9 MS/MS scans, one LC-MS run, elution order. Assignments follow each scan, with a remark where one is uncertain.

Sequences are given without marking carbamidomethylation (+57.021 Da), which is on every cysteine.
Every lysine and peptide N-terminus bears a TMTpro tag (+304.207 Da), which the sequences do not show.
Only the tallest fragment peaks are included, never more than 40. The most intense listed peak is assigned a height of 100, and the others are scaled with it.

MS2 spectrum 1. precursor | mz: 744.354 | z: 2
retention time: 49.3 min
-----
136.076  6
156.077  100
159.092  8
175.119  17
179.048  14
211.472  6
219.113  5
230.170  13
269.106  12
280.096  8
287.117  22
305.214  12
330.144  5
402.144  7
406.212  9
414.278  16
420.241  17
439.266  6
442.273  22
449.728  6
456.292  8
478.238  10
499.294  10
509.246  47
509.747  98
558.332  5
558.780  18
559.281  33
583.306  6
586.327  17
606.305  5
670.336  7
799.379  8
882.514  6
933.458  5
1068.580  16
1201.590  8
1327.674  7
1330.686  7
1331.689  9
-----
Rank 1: HGSWGSGLDMH
Reliability: 99%
Cleavage: one end was not made by the enzyme; Order not shown by the fragments: W4-G5, S6-L8
Interpreted peaks: 156.077 is y1; 159.092 is immonium W; 269.106 is y2-H2O; 287.117 is y2; 305.214 is cleaved tag; 330.144 is y6(2+); 402.144 is y3; 406.212 is b5-H2O(2+); 414.278 is a1; 442.273 is b1; 449.728 is b6-H2O(2+); 478.238 is b7-H2O(2+); 499.294 is b2; 558.332 is a3; 586.327 is b3; 1201.590 is b9

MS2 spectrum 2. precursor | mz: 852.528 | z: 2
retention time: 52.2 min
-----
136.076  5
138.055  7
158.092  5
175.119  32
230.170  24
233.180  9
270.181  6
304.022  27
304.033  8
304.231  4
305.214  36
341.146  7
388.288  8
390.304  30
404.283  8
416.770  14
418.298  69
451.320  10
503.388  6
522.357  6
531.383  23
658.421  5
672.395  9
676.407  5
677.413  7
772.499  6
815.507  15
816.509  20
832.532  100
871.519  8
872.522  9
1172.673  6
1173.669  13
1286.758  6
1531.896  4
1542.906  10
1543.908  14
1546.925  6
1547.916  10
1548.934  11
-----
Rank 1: LLPQDPQKR picked at isotope +1
Reliability: 95%
Protein match: Maleylacetoacetate isomerase (Gstz1, P57113); Protein's organism: Rattus norvegicus; Order not shown by the fragments: P3-D5, P6-K8
Interpreted peaks: 158.092 is y1-NH3; 175.119 is y1; 305.214 is cleaved tag; 341.146 is PQD internal; 390.304 is a1; 416.770 is y4(2+); 418.298 is b1; 503.388 is a2; 531.383 is b2; 658.421 is PQK internal; 815.507 is y4-NH3; 816.509 is y4-NH3 13C; 832.532 is y4; 871.519 is b5; 872.522 is b5 13C; 1172.673 is y7; 1173.669 is y7 13C

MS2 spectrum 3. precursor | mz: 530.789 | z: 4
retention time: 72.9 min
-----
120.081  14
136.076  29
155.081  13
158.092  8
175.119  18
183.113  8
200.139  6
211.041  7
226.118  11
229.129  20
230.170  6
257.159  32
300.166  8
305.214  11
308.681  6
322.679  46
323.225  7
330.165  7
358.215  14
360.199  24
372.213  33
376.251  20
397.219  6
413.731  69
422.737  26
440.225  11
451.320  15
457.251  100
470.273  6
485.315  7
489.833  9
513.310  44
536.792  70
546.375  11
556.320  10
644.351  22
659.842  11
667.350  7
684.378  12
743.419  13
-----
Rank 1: AHMVTLDYTVQVPGAGR picked at isotope +1
Reliability: 99%
Protein match: Glycine N-methyltransferase (Gnmt, P13255); Protein's organism: Rattus norvegicus; Order not shown by the fragments: L6-D7, Y8-V10, G14-G16
Interpreted peaks: 136.076 is immonium Y; 155.081 is PG internal; 158.092 is y1-NH3; 175.119 is y1; 226.118 is PGA internal; 229.129 is y5(2+); 257.159 is b2(2+); 305.214 is cleaved tag; 322.679 is b3(2+); 330.165 is TLD internal; 360.199 is y4; 372.213 is b4(2+); 376.251 is b1; 413.731 is b5-H2O(2+); 422.737 is b5(2+); 440.225 is y5-NH3; 457.251 is y5; 470.273 is b6-H2O(2+); 485.315 is a2; 513.310 is b2; 536.792 is b7(2+); 556.320 is y6; 644.351 is b3; 659.842 is b9-H2O(2+); 667.350 is y7-NH3; 684.378 is y7; 743.419 is b4

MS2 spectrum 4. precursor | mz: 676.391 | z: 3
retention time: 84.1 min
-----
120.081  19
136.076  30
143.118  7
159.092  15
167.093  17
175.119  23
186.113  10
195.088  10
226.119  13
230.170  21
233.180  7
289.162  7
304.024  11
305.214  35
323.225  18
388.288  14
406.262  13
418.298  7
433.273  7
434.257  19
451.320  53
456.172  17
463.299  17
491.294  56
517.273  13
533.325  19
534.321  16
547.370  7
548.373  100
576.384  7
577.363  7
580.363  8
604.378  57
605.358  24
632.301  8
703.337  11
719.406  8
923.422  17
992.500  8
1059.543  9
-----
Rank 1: WIPQN(deam)DLLGHPK
Reliability: 25%
Lower-ranked matches: WLPQN(deam)DLLGHPK - 25%; WLPQN(deam)DILGHPK - 25%; anything else - 25%
I/L variants: identical fragment masses.
Interpreted peaks (top candidate): 159.092 is immonium W; 167.093 is GH-CO internal; 195.088 is GH internal; 226.119 is PQ internal; 305.214 is cleaved tag; 451.320 is y1; 456.172 is PQN(deam)D internal; 463.299 is a1; 491.294 is b1; 533.325 is y7-H2O(2+); 548.373 is y2; 576.384 is a2; 604.378 is b2; 1059.543 is b6

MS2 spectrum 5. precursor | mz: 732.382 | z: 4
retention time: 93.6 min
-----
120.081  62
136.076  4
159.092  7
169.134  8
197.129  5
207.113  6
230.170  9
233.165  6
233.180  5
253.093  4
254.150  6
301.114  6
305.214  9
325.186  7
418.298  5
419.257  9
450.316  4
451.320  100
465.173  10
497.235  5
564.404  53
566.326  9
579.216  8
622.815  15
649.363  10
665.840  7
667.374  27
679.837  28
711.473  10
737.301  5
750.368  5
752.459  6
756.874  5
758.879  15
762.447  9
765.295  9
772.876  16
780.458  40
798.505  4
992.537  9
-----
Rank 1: NFTIPDHDNWPVGAGDSSFIK picked at isotope +1
Reliability: 99%
Protein match: Peroxisomal trans-2-enoyl-CoA reductase (Pecr, Q9WVK3); Protein's organism: Rattus norvegicus; Order not shown by the fragments: P5-D6, H7-D8, P11-S17
Interpreted peaks: 120.081 is immonium F; 159.092 is immonium W; 169.134 is PV-CO internal; 197.129 is PV internal; 253.093 is DH internal; 254.150 is PVG internal; 301.114 is GAGD internal; 305.214 is cleaved tag; 325.186 is PVGA internal; 419.257 is b1; 451.320 is y1; 465.173 is PDHD internal; 497.235 is PVGAGD internal; 564.404 is y2; 566.326 is b2; 579.216 is PDHDN internal; 622.815 is b8(2+); 649.363 is b3-H2O; 667.374 is b3; 679.837 is b9(2+); 711.473 is y3; 752.459 is a4; 762.447 is b4-H2O; 765.295 is PDHDNW internal; 772.876 is b10(2+); 780.458 is b4; 798.505 is y4; 992.537 is b6

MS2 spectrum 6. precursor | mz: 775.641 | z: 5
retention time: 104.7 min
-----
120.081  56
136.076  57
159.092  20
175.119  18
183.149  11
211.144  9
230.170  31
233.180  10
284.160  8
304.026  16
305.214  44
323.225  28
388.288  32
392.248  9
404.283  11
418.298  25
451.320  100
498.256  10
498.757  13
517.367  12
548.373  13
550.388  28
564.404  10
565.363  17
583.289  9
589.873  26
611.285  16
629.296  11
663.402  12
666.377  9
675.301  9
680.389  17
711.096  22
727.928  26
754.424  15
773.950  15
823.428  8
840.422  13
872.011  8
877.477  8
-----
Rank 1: KVNIDFEPFKPINTSLYLCDNK picked at isotope +2
Reliability: 75%
Lower-ranked matches: KVNIDFEPFKPIN(deam)TSLYLCDNK picked at isotope +1 - 10%
A deamidated peptide is hard to tell from a heavier isotope of the unmodified one.
Protein match: Eukaryotic peptide chain release factor subunit 1 (Etf1, Q5U2Q7); Protein's organism: Rattus norvegicus
Interpreted peaks (top candidate): 120.081 is immonium F; 136.076 is immonium Y; 183.149 is PI-CO internal; 211.144 is PI internal; 305.214 is cleaved tag; 451.320 is y1; 565.363 is y2; 589.873 is b5(2+); 663.402 is b6(2+); 680.389 is y3; 711.096 is b10(3+); 727.928 is b7(2+); 840.422 is y4

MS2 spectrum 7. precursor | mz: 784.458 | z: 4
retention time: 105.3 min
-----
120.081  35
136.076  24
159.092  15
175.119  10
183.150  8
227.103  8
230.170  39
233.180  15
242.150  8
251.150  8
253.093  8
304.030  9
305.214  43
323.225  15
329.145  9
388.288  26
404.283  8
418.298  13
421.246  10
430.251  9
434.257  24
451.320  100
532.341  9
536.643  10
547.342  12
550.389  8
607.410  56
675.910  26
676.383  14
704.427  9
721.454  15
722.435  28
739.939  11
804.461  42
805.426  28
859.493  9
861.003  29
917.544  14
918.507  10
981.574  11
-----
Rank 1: EIEELKQELIQAEIHN(deam)GVK picked at isotope +1
Reliability: 85%
Lower-ranked matches: anything else - 15%
Protein match: Aminoacyl tRNA synthetase complex-interacting multifunctional protein 1 (Aimp1, Q4G079); Protein's organism: Rattus norvegicus; Order not shown by the fragments: A12-I14
Interpreted peaks: 242.150 is IQ internal; 251.150 is IH internal; 253.093 is HN(deam) internal; 305.214 is cleaved tag; 329.145 is QAE internal; 430.251 is y5(2+); 434.257 is b1; 451.320 is y1; 547.342 is b2; 550.389 is y2; 607.410 is y3; 675.910 is b6(2+); 676.383 is b3; 704.427 is y4-H2O; 722.435 is y4; 739.939 is b7(2+); 804.461 is b8(2+); 805.426 is b4; 859.493 is y5; 861.003 is b9(2+); 917.544 is b10(2+); 918.507 is b5; 981.574 is b11(2+)

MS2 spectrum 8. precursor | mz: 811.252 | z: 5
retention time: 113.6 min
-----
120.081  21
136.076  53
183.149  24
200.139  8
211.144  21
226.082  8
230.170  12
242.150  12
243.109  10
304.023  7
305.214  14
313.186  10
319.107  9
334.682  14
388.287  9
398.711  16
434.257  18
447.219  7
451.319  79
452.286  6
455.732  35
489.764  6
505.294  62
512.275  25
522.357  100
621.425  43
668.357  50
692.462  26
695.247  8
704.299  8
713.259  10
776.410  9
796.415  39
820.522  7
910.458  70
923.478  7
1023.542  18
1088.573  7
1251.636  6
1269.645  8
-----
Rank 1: EAYQNILATGCIPLTLGGDHTITYPILQAVAK picked at isotope +2
Reliability: 90%
Protein match: Guanidino acid hydrolase, mitochondrial (Agmat, Q0D2L3); Protein's organism: Rattus norvegicus; Order not shown by the fragments: L7-L27
Interpreted peaks: 136.076 is immonium Y; 183.149 is IP-CO internal; 211.144 is IP internal; 242.150 is LQ internal; 243.109 is QN internal; 305.214 is cleaved tag; 313.186 is LQA internal; 319.107 is TGC internal; 434.257 is b1; 451.319 is y1; 452.286 is PILQ internal; 505.294 is b2; 522.357 is y2; 621.425 is y3; 668.357 is b3; 692.462 is y4; 796.415 is b4; 820.522 is y5; 910.458 is b5; 1023.542 is b6

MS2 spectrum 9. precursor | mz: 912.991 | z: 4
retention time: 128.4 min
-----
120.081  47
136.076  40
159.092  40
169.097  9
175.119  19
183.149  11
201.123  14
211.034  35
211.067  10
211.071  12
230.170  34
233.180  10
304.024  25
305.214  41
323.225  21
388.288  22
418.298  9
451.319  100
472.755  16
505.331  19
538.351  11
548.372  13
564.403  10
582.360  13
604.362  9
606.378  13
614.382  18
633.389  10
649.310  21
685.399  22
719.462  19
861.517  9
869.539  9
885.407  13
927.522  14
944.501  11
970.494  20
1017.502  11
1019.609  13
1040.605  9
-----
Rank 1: EGISQEALHTQMLTAVQEISHLIEPLASAAR picked at isotope +1
Reliability: 60%
Lower-ranked matches: anything else - 40%
Interpreted peaks: 175.119 is y1; 305.214 is cleaved tag; 604.362 is b3; 685.399 is y7; 927.522 is y9; 1040.605 is y10

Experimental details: The biological material was derived from Rattus norvegicus. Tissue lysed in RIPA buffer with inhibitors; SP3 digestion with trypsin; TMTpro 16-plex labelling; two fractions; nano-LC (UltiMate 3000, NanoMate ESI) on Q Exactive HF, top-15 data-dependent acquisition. Sample conditions: strain: Wistar (RjHan:WI), male; material: liver; fraction: 2. Proteolysis was carried out with trypsin. Run on Q Exactive HF, fragmented with HCD.